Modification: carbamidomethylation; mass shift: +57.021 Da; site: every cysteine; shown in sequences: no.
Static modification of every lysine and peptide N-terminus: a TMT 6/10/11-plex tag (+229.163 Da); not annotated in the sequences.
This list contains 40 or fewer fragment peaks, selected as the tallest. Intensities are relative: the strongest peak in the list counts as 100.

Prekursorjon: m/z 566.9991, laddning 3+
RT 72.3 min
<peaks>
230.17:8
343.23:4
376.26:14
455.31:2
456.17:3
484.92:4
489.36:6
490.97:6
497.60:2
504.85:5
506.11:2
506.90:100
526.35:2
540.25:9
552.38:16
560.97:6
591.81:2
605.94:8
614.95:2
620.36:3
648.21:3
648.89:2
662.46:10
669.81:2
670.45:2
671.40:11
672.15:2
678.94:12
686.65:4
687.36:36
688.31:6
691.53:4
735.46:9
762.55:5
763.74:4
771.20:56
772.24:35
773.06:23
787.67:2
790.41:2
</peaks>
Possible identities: none found
Observed mass: 1697.975 Da

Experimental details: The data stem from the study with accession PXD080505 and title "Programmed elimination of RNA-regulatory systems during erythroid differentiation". Species listed for the study: Homo sapiens and Mus musculus. Conditions of this sample: material: sorted blood reticulocytes; method: TMT multiplexed, SPS-MS3 with FAIMS; fraction: BPRP fraction 02. Proteins were digested with trypsin. Fragmentation = CID. Expect fragment mass errors of up to 0.5 m/z.